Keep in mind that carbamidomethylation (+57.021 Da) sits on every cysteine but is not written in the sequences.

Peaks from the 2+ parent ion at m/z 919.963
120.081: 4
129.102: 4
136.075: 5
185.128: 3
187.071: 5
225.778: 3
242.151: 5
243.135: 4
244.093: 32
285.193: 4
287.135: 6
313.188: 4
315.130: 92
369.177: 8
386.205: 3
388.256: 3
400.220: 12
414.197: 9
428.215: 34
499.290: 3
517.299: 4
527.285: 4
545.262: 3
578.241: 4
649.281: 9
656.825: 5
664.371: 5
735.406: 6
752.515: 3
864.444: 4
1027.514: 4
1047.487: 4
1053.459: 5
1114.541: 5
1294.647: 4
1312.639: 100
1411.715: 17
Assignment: DAGAIVPTSYEAFEGAIK, probability 99%
Molecular formula: C83H127N19O28
Monoisotopic mass: 1837.9098 Da
Explained intensity: 87%
Bonds covered: 12 of 17
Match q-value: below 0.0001
Protein: ATP citrate synthase (LOC101263147, A0A3Q7EYC4)
Taxon: Solanum lycopersicum
Stretches of unproven order: D1-A2, P7-T8, G15-K18
Ions assigned: F immonium 120.08, y1-H2O 129.10, Y immonium 136.08, internal AI 185.13, b2 187.07, internal GAI 242.15, b3 244.09, a4 287.14, internal AGAI 313.19, b4 315.13, y4 388.26, a5 400.22, b5 428.22, y5-H2O 499.29, y5 517.30, b6 527.29, internal PTSYEA 649.28, y12²⁺ 656.83, y6 664.37, y7 735.41, y8 864.44, y9 1027.51, y10 1114.54, y12 1312.64, y13 1411.72

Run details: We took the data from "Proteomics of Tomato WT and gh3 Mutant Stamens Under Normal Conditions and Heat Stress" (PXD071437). The sample comes from Solanum lycopersicum. The sample: strain: Micro-Tom; material: stamens from 10 mm floral buds. Cleaved with trypsin. Recorded on Q Exactive.